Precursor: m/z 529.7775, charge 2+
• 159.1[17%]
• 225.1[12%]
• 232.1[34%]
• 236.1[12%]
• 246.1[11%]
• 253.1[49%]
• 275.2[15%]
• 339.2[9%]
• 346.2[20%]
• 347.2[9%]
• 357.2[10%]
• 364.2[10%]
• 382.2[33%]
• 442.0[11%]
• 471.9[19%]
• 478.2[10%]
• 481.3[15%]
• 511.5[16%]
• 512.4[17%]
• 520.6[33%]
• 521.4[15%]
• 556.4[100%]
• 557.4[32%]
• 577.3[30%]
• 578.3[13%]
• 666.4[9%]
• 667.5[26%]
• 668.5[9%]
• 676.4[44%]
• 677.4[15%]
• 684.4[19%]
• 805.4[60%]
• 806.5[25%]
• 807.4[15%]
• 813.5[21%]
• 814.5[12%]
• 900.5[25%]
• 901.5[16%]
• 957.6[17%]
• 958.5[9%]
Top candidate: TGSEQPLAGAK
Conf.: 0.99
Chemical formula: C44H75N13O17
Mass error: +0.1 ppm
Bond coverage: 7 of 10
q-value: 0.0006
Neutral mass: 1057.540 Da
Order not fixed by the main ion series: P6-L7, G9-K11
Marked peaks:
275.2,y3
346.2,y4
556.4,y6
684.4,y7
813.5,y8
900.5,y9
957.6,y10
159.1,b2
246.1,b3
666.4,y7-H2O
357.2,b4-H2O
520.6,parent-H2O^2+
557.4,y6 13C
814.5,y8 13C
901.5,y9 13C
958.5,y10 13C

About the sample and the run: Experimental condition: organism: enrichment culture (Acetobacterium wieringae and Comamonas sp.); material: cells; medium: H2/bicarbonate minimal medium; treatment: isoprene; time: 10 days. The proteins underwent trypsin digestion. Instrument = Orbitrap Fusion Lumos; fragmentation = HCD. Fragments were measured at unit resolution, so match them within 0.5 m/z.